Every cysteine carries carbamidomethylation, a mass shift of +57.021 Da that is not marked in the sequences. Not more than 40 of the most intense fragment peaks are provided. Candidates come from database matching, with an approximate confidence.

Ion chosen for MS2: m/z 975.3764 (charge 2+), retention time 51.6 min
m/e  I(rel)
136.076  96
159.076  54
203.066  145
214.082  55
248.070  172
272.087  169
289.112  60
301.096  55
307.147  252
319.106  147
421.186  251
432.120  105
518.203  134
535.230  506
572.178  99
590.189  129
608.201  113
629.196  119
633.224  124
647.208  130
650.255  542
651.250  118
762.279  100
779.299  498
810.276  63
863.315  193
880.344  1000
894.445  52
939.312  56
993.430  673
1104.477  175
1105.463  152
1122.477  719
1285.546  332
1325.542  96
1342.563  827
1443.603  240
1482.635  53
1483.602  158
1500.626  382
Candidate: DSSCGTGYELTEDNNCK - 99%
PTMs: only the fixed ones | Calculated monoisotopic mass: 1948.7415 Da | Bonds covered: 13 of 16
Ion assignments:
136.076	Y immonium
159.076	internal GT
203.066	b2
248.070	internal SC
272.087	b3-H2O
301.096	internal CGT-H2O
307.147	y2
319.106	internal CGT
421.186	y3
432.120	b4-H2O
518.203	y4-NH3
535.230	y4
590.189	b6-H2O
608.201	b6
633.224	y5-NH3
647.208	b7-H2O
650.255	y5
762.279	y6-NH3
779.299	y6
810.276	b8-H2O
863.315	y7-NH3
880.344	y7
939.312	b9-H2O
993.430	y8
1104.477	y9-H2O
1105.463	y9-NH3
1122.477	y9
1285.546	y10
1325.542	y11-NH3
1342.563	y11
1443.603	y12
1482.635	y13-H2O
1483.602	y13-NH3
1500.626	y13

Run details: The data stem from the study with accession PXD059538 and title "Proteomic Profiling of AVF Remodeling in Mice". The sample analysed here came from Mus musculus. Recorded for this sample: material: inferior vena cava tissue; time: postoperative day 7. The protein sample was treated with trypsin for digestion. Acquisition instrument: Q Exactive HF.